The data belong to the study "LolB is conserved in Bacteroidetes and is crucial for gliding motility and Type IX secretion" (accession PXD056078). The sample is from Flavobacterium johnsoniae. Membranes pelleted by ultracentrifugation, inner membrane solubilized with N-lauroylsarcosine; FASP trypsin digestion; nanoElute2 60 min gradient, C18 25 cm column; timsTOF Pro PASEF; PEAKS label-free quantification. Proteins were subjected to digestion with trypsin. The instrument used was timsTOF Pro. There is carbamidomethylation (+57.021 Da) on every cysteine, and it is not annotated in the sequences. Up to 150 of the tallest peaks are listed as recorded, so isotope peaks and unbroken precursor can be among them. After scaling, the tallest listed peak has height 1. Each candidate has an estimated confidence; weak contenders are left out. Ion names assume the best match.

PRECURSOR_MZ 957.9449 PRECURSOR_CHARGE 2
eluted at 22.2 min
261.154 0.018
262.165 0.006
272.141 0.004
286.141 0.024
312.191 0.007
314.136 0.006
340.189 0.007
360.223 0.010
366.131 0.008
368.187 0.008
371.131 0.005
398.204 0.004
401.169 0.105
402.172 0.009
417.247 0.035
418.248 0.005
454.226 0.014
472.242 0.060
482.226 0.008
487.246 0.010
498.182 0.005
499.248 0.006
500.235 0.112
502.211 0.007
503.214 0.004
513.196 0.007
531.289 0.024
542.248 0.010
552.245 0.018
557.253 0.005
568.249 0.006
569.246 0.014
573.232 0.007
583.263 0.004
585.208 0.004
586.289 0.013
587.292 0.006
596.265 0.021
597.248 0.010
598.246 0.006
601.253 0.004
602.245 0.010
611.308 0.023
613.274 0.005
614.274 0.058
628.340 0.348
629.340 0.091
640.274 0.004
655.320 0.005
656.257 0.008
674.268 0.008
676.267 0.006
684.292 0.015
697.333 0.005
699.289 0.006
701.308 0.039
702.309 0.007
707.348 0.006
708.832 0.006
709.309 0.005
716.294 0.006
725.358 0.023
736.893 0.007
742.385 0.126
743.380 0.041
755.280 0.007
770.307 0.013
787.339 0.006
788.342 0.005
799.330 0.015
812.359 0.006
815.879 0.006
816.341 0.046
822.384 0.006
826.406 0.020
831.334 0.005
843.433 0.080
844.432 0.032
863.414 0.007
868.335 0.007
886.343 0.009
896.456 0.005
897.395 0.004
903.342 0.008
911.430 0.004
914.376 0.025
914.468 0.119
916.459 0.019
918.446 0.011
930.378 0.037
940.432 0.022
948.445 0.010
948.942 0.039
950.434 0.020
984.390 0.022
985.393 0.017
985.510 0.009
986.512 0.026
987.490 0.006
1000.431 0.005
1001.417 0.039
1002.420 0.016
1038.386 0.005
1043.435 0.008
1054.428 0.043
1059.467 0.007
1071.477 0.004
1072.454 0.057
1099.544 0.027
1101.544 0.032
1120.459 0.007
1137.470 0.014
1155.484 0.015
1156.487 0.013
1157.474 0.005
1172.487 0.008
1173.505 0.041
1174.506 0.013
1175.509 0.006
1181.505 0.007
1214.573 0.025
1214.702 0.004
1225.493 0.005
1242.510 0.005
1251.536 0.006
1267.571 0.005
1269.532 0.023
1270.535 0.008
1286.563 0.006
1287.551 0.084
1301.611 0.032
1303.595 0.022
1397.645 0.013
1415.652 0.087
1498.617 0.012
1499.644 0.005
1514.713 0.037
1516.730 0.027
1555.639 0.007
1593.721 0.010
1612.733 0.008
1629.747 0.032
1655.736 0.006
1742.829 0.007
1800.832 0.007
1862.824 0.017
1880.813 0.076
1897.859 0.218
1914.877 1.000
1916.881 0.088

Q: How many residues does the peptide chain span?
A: The peptide has 19 residues.

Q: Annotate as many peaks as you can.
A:
m/z 261.154: y2
m/z 286.141: b3
m/z 360.223: y3
m/z 401.169: b4
m/z 402.172: b4+i
m/z 417.247: y4
m/z 418.248: y4+i
m/z 472.242: a5
m/z 482.226: b5-H2O
m/z 500.235: b5
m/z 531.289: y5
m/z 596.265: b6-H2O
m/z 597.248: b6-NH3
m/z 598.246: b6-NH3+i
m/z 611.308: y6-NH3
m/z 614.274: b6
m/z 628.340: y6
m/z 629.340: y6+i
m/z 684.292: b7-NH3
m/z 701.308: b7
m/z 702.309: b7+i
m/z 725.358: y7-NH3
m/z 742.385: y7
m/z 788.342: a8
m/z 816.341: b8
m/z 826.406: y8-NH3
m/z 843.433: y8
m/z 844.432: y8+i
m/z 863.414: y17-NH3²⁺
m/z 896.456: y9-H2O
m/z 914.468: y9
m/z 930.378: b9
m/z 948.942: p-H2O²⁺
m/z 984.390: b10-NH3
m/z 985.393: b10-NH3+i
m/z 985.510: y10
m/z 1001.417: b10
m/z 1002.420: b10+i
m/z 1054.428: b11-H2O
m/z 1072.454: b11
m/z 1099.544: y11
m/z 1155.484: b12-H2O
m/z 1156.487: b12-H2O+i
m/z 1173.505: b12
m/z 1174.506: b12+i
m/z 1175.509: b12+2i
m/z 1214.573: y12
m/z 1269.532: b13-H2O
m/z 1270.535: b13-H2O+i
m/z 1287.551: b13
m/z 1301.611: y13
m/z 1397.645: y14-H2O
m/z 1415.652: y14
m/z 1498.617: b15
m/z 1514.713: y15
m/z 1555.639: b16
m/z 1612.733: y16-NH3
m/z 1629.747: y16
m/z 1742.829: y17
m/z 1914.877: p

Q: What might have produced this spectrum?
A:
- DGLDVNSN[Deamidated]NAATNPNGVNK (99%)

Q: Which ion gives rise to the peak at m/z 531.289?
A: m/z 531.289 is due to y5, that is, the last 5 residues (NGVNK), charge 1+.

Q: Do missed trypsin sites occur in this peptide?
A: Missed sites: 0.

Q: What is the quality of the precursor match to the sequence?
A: +1.9 ppm, based on a calculated m/z of 957.9430.